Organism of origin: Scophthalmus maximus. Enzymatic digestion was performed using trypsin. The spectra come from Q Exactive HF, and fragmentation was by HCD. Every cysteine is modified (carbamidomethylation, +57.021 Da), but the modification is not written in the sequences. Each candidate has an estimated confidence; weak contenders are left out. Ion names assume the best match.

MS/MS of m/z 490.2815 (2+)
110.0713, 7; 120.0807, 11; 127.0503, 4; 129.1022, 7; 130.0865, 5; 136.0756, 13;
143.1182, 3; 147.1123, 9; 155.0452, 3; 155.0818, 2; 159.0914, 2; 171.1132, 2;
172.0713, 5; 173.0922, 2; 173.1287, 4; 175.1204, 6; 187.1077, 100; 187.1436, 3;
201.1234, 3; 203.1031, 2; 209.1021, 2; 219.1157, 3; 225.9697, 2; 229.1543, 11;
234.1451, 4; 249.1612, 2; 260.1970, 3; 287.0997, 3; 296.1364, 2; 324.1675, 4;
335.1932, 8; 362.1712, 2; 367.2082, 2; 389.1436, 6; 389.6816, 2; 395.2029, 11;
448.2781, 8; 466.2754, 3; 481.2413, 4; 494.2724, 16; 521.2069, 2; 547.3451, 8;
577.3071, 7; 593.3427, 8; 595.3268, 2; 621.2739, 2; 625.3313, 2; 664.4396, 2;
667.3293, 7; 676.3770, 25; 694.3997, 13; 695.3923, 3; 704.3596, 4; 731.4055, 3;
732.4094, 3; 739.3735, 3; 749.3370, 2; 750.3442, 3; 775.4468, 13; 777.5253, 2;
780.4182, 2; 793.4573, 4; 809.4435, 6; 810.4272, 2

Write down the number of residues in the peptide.
It has 10 residues.

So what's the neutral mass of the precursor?
Evaluating 2 × (m/z − 1.00728) gives 978.548 Da.

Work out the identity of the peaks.
187.1077 [b2], 676.3770 [b7-H2O], 494.2724 [b5], 775.4468 [b8-H2O], 395.2029 [b4], 593.3427 [b6], 110.0713 [immonium H], 324.1675 [b3], 793.4573 [b8], 173.1287 [VT-CO internal], 466.2754 [a5], 143.1182 [AV-CO internal], 201.1234 [VT internal], 209.1021 [HA internal], 296.1364 [SHA internal], 171.1132 [AV internal], 367.2082 [a4]

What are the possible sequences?
VSHAVVTVPA
Estimated confidence: 99%
Other contenders: none found

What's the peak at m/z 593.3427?
It is b6 at m/z 593.3427: the first 6 residues (VSHAVV), charge 1+.

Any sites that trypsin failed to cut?
None present.

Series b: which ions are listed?
b2, b3, b4, b5, b6 and b8.

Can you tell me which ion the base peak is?
Identity of m/z 187.1077: b2 - the first 2 residues (VS), charge 1+.